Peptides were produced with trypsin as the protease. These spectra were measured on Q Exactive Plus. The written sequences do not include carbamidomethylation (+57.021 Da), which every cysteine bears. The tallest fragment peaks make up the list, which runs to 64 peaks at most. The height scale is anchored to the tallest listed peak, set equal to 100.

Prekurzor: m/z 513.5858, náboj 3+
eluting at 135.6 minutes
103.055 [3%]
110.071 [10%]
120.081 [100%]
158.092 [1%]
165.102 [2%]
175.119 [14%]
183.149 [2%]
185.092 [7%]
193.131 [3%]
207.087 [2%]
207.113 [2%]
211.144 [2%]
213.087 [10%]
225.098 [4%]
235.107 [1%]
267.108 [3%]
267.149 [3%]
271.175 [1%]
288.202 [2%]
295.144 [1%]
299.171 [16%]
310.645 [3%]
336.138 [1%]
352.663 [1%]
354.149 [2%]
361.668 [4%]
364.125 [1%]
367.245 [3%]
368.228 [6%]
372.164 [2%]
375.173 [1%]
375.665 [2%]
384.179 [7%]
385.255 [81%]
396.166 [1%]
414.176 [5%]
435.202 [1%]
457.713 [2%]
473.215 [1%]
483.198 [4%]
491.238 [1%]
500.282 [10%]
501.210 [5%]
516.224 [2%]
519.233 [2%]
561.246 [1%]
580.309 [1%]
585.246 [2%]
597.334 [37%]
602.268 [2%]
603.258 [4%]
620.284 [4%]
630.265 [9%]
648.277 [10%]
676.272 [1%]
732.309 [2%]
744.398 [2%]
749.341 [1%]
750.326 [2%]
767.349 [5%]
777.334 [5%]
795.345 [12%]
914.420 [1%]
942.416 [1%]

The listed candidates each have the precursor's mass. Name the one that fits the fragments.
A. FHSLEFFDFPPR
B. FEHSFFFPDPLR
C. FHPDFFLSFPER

Answer: B
Matching the b and y ions to the spectrum gives 2 for A, 13 for B and 1 for C.

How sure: 0.99
Ion assignments:
ion	m/z
y1	175.119
y2	288.202
y3	385.255
y3^2+	193.131
y4	500.282
y5	597.334
y5^2+	299.171
y6	744.398
b3	414.176
b4	501.210
b5	648.277
b6	795.345
b7	942.416
y1-NH3	158.092
y2-NH3	271.175
y3-H2O	367.245
y3-NH3	368.228
y5-NH3	580.309
b3-H2O	396.166
b4-H2O	483.198
b5-H2O	630.265
b6-H2O	777.334
a4	473.215
a5	620.284
a6	767.349
a7	914.420
internal-PL-CO	183.149
internal-PD-CO	185.092
internal-HS-H2O	207.087
internal-SF-CO	207.113
internal-PL	211.144
internal-PD	213.087
internal-HS	225.098
internal-SF	235.107
internal-EH	267.108
internal-FF-CO	267.149
internal-FF	295.144
internal-HSF	372.164
internal-HSFF	519.233
immonium H	110.071
immonium F	120.081